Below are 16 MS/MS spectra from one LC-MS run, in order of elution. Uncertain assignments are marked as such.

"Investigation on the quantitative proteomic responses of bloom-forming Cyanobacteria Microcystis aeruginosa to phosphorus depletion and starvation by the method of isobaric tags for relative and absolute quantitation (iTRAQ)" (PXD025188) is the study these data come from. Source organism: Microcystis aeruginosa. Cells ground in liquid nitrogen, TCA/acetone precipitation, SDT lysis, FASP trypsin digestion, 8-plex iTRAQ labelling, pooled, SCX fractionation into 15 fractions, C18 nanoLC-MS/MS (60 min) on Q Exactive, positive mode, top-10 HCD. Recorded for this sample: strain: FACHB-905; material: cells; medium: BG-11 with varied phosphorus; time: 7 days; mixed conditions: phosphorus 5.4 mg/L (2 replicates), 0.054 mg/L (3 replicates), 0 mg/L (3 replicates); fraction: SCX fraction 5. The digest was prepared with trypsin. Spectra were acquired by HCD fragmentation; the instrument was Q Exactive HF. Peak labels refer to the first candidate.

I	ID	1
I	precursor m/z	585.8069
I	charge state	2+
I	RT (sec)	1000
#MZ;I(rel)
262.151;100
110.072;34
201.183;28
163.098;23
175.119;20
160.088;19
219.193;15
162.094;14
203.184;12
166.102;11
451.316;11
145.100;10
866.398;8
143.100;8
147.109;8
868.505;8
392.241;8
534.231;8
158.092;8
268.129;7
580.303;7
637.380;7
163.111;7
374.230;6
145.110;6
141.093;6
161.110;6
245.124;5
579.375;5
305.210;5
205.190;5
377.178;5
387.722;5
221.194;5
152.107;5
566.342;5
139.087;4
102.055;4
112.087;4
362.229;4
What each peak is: 112.09 = imm R-NH3; 158.09 = y1-NH3+; 175.12 = y1+; 245.12 = y2-NH3+; 262.15 = y2+; 305.21 = intact tag; 377.18 = y3+; 392.24 = b1+; 580.30 = b3+
Ranking:
1. [iTRAQ8plex]-SMGLTN[Deamidated]SR | very high
Precursor error: -2.1 ppm
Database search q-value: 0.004
Protein's organism: Microcystis aeruginosa

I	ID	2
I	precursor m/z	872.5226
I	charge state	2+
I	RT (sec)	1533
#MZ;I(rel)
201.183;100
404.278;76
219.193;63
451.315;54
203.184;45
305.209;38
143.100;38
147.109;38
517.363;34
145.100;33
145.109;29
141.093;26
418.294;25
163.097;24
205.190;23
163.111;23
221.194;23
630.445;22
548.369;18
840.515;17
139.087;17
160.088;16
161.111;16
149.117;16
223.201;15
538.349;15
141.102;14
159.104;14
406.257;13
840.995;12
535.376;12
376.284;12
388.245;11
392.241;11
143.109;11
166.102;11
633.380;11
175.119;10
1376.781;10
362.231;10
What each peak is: 406.26 = b1+; 451.32 = y1+; 538.35 = y2+; 633.38 = b3+
Ranking:
1. [iTRAQ8plex]-TLNM[Oxidation]AAAVISK[iTRAQ8plex] at M+1 | very low

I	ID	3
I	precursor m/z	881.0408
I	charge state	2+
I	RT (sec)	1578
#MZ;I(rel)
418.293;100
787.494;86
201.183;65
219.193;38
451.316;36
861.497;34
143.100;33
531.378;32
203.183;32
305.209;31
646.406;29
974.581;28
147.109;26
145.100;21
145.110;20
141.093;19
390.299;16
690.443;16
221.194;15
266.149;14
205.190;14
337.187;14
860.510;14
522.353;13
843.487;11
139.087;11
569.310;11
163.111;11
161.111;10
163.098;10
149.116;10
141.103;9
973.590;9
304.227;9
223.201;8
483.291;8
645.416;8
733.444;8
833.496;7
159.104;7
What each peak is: 266.15 = int PPA; 305.21 = intact tag; 337.19 = int PPAA; 390.30 = a1+; 418.29 = b1+; 451.32 = y1+; 522.35 = y2+; 531.38 = b2+; 646.41 = b3+; 690.44 = y4+; 733.44 = b4+; 787.49 = y5+; 833.50 = a5+; 843.49 = b5-H2O+; 861.50 = b5+; 974.58 = b6+
Ranking:
1. [iTRAQ8plex]-LIN[Deamidated]SQLPPAAK[iTRAQ8plex] | high
Precursor error: +0.7 ppm
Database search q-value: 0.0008
Protein's organism: Microcystis aeruginosa

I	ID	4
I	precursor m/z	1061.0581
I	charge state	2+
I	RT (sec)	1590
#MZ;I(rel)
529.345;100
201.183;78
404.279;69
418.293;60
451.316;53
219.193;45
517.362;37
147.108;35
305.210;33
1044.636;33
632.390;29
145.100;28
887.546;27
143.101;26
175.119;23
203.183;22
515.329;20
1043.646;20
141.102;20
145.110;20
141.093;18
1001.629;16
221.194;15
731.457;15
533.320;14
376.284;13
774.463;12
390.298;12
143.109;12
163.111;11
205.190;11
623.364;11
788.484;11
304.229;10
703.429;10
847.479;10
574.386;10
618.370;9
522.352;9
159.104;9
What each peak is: 305.21 = intact tag; 376.28 = a1+; 404.28 = b1+; 451.32 = y1+; 517.36 = b2+; 574.39 = b3+; 623.36 = y3+; 847.48 = b6+
Ranking:
1. [iTRAQ8plex]-VLGTGN[Deamidated]C[Carbamidomethyl]TYGGIGDK[iTRAQ8plex] | moderate

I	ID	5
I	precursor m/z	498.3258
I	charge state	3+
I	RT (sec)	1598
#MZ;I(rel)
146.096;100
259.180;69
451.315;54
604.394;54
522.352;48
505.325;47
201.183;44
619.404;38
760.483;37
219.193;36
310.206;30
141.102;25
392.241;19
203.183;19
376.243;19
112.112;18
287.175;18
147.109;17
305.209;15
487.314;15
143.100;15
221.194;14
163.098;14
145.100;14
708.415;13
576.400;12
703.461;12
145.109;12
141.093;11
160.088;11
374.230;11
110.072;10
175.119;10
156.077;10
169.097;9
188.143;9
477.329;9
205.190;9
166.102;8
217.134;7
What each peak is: 305.21 = intact tag; 310.21 = y3++; 392.24 = b1+; 451.32 = y1+; 477.33 = a2+; 487.31 = b2-H2O+; 505.33 = b2+; 522.35 = y2+; 576.40 = a3+; 604.39 = b3+; 619.40 = y3+; 703.46 = b4+; 760.48 = b5+
Ranking:
1. [iTRAQ8plex]-SLVVGIPAK[iTRAQ8plex] at M+1 | very high
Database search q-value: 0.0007
Protein's organism: Microcystis aeruginosa

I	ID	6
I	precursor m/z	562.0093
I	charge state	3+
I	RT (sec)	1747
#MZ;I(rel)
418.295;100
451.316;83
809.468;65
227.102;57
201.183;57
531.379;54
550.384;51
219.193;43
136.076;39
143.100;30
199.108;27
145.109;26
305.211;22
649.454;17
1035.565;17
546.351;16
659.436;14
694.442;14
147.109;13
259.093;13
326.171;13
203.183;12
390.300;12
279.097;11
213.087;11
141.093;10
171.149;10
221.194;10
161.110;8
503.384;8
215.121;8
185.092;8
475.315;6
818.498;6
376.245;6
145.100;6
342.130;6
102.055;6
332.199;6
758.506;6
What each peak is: 102.06 = imm E; 136.08 = imm Y; 185.09 = int DP-CO; 199.11 = int PE-CO; 213.09 = int DP; 227.10 = int PE; 279.10 = int YD; 305.21 = intact tag; 326.17 = int PEV; 342.13 = int DPE; 390.30 = a1+; 418.30 = b1+; 451.32 = y1+; 503.38 = a2+; 531.38 = b2+; 550.38 = y2+; 649.45 = y3+; 694.44 = b3+; 809.47 = b4+; 1035.57 = b6+
Ranking:
1. [iTRAQ8plex]-LIYDPEVVK[iTRAQ8plex] | very high
Precursor error: -0.5 ppm
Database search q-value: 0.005
Protein's organism: Microcystis aeruginosa
Specificity: one end was not made by the enzyme

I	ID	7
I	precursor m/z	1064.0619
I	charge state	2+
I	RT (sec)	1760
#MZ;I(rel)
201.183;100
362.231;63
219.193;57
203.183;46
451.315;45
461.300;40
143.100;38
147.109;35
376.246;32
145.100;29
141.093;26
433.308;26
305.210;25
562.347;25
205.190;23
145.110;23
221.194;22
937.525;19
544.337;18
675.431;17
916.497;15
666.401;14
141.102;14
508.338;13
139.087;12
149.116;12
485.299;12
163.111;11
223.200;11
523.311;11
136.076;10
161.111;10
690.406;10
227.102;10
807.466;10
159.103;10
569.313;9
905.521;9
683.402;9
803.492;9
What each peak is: 136.08 = imm Y; 305.21 = intact tag; 362.23 = b1+; 433.31 = a2+; 451.32 = y1+; 461.30 = b2+; 508.34 = y2+; 544.34 = b3-H2O+; 562.35 = b3+; 666.40 = y4+; 675.43 = b4+; 916.50 = y6+; 937.53 = b6+
Ranking:
1. [iTRAQ8plex]-GVTLFDTGDSYGTGK[iTRAQ8plex] at M+1 | very high
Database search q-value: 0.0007
Protein's organism: Microcystis aeruginosa

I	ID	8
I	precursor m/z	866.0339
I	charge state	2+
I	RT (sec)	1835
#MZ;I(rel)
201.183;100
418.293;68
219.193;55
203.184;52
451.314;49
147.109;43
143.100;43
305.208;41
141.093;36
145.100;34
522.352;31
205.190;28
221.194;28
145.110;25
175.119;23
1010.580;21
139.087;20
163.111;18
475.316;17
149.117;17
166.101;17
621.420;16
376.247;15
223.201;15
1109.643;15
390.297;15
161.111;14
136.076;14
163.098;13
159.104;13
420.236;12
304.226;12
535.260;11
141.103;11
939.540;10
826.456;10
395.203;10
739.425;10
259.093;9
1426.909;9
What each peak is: 136.08 = imm Y; 305.21 = intact tag; 390.30 = a1+; 418.29 = b1+; 451.31 = y1+; 475.32 = b2+; 522.35 = y2+; 621.42 = y3+; 739.43 = b4+; 826.46 = b5+; 939.54 = b6+; 1010.58 = b7+; 1109.64 = b8+
Ranking:
1. [iTRAQ8plex]-IGTYSLAVVAK[iTRAQ8plex] at M+1 | very high
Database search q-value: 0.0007
Protein's organism: Microcystis aeruginosa

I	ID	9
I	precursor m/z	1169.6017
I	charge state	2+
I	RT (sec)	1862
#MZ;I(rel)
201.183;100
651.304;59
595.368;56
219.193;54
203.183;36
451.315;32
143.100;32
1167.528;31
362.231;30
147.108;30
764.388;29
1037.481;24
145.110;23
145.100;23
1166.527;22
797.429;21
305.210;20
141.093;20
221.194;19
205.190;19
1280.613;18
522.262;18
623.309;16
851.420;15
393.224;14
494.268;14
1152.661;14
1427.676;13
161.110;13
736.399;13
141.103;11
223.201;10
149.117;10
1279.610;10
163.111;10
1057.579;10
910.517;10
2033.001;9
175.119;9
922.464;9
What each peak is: 305.21 = intact tag; 362.23 = b1+; 451.32 = y1+; 494.27 = a2+; 522.26 = b2+; 595.37 = y3+; 623.31 = a3+; 651.30 = b3+; 764.39 = b4+; 797.43 = y5+; 851.42 = b5+; 910.52 = y6+; 922.46 = b6+; 1037.48 = b7+; 1057.58 = y7+; 1152.66 = y8-H2O+; 1166.53 = b8+; 1167.53 = b8+ isotope; 1279.61 = b9+; 1280.61 = b9+ isotope
Ranking:
1. [iTRAQ8plex]-GC[Carbamidomethyl]EISADEIFISDGSK[iTRAQ8plex] at M+2 | very high
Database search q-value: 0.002
Protein's organism: Microcystis aeruginosa

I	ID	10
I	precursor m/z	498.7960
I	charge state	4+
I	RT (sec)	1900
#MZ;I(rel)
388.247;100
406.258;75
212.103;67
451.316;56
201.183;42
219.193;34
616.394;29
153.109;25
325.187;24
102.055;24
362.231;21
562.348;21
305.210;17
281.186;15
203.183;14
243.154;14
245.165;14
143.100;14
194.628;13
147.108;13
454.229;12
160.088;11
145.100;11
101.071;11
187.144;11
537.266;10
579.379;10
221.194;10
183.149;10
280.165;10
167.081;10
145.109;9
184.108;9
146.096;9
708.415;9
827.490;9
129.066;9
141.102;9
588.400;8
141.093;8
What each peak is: 101.07 = imm Q; 102.06 = imm E; 305.21 = intact tag; 325.19 = int LPN; 406.26 = b1+; 451.32 = y1+; 454.23 = int PNLE; 562.35 = y2-NH3+; 579.38 = y2+; 588.40 = a3+; 616.39 = b3+; 708.42 = y3+; 827.49 = b5+
Ranking:
1. [iTRAQ8plex]-TPLPNLETLEQK[iTRAQ8plex] at M+1 | very high
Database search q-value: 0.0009
Protein's organism: Microcystis aeruginosa

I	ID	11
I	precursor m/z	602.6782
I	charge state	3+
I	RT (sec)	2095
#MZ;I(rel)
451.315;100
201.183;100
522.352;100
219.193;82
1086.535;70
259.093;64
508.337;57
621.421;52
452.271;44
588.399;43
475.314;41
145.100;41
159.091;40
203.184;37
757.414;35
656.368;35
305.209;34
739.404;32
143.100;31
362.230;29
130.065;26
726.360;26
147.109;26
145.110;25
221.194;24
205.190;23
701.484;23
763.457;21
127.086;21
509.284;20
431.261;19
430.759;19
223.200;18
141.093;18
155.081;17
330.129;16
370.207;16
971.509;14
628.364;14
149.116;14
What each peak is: 305.21 = intact tag; 330.13 = int VN[Deamidated]N[Deamidated]; 451.32 = y1+; 522.35 = y2+; 621.42 = y3+; 656.37 = b3+; 739.40 = b4-H2O+; 757.41 = b4+; 971.51 = b6+; 1086.54 = b7+
Ranking:
1. [iTRAQ8plex]-FGFTVN[Deamidated]N[Deamidated]VVAK[iTRAQ8plex] | very high
Precursor error: -3.1 ppm
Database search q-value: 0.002
Protein's organism: Microcystis aeruginosa

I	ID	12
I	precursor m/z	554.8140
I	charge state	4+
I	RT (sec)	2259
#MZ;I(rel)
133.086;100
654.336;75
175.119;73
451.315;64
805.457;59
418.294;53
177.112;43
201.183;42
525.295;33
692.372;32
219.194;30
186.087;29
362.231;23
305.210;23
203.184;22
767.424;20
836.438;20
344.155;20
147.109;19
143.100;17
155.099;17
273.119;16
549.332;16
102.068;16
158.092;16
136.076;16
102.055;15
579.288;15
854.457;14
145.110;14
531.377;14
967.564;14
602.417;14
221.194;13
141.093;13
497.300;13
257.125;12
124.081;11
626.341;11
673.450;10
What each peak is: 136.08 = imm Y; 257.13 = int ANA; 273.12 = int SAN; 305.21 = intact tag; 344.16 = int SANA; 362.23 = b1+; 451.32 = y1+; 497.30 = a2+; 525.30 = b2+; 626.34 = a3+; 654.34 = b3+; 767.42 = b4+; 836.44 = b5-H2O+; 854.46 = b5+
Ranking:
1. [iTRAQ8plex]-GYQ[Deamidated]LSANASAVLDGIK[iTRAQ8plex] | moderate

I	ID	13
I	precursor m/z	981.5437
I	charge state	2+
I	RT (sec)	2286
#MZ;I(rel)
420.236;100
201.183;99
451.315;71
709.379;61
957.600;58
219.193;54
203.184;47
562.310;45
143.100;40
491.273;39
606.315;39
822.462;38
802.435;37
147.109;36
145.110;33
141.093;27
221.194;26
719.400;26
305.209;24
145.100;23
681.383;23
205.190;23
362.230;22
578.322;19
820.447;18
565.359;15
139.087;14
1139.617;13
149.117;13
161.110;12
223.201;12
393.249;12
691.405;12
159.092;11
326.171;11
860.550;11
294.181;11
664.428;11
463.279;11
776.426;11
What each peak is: 305.21 = intact tag; 326.17 = int PLD; 362.23 = b1+; 451.32 = y1+; 463.28 = a2+; 491.27 = b2+; 562.31 = b3+; 681.38 = a4+; 709.38 = b4+; 822.46 = b5+; 1139.62 = y7+
Ranking:
1. [iTRAQ8plex]-GEAFLPLDTFDK[iTRAQ8plex] at M+1 | very high
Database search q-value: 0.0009
Protein's organism: Microcystis aeruginosa

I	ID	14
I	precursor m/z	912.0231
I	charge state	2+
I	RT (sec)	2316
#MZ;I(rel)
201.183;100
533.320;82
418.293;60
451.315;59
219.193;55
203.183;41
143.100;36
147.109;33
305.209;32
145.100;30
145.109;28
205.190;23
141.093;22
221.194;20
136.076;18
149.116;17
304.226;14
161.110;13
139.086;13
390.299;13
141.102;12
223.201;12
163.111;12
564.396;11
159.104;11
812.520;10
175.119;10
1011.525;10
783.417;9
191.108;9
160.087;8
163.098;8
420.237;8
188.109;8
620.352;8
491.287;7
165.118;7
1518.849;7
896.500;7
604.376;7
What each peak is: 136.08 = imm Y; 305.21 = intact tag; 390.30 = a1+; 418.29 = b1+; 451.32 = y1+; 533.32 = b2+; 564.40 = y2+; 620.35 = b3+; 783.42 = b4+; 812.52 = y4+; 896.50 = b5+; 1011.53 = b6+
Ranking:
1. [iTRAQ8plex]-LN[Deamidated]SYIDTFLK[iTRAQ8plex] | very high
Precursor error: -1.2 ppm
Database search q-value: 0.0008
Protein's organism: Microcystis aeruginosa

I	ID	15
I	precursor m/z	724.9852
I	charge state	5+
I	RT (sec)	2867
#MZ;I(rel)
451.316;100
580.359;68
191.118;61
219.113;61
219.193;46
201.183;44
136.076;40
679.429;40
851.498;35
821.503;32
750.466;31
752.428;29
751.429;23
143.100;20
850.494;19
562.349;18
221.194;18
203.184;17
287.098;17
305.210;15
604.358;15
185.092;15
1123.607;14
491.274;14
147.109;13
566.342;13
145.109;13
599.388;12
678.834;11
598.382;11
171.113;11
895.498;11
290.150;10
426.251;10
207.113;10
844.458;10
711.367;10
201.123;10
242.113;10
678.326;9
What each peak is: 171.11 = int IG; 191.12 = a2+; 219.11 = b2+; 287.10 = int GGGD; 290.15 = b3+; 305.21 = intact tag; 451.32 = y1+; 562.35 = y2-H2O+; 580.36 = y2+; 678.33 = b14++; 678.83 = b14++ isotope; 679.43 = y3+; 750.47 = y4+; 751.43 = y13-H2O++; 821.50 = y5+
Ranking:
1. FAAGTDAIAHTLADLTATGTTTIIGGGDSVAAVEK[iTRAQ8plex] | low

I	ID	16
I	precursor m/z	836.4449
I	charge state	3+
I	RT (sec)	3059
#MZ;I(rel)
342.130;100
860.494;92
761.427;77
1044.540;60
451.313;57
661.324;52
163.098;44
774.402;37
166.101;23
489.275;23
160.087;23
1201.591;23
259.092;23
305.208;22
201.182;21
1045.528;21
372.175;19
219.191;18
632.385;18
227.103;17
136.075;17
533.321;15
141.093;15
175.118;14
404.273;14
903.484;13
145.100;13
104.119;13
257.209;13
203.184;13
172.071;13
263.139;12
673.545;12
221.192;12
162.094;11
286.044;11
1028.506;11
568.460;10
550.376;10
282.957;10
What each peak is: 175.12 = y1+; 305.21 = intact tag; 342.13 = int PED; 404.27 = b1+; 489.28 = y4+; 533.32 = b2+; 632.39 = b3+; 661.32 = y6+; 761.43 = b4+; 774.40 = y7+; 860.49 = b5+; 1044.54 = y10+
Ranking:
1. [iTRAQ8plex]-VEVEVPEDFIGNVIGDLNSR at M+2 | very high
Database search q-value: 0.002
Protein's organism: Microcystis aeruginosa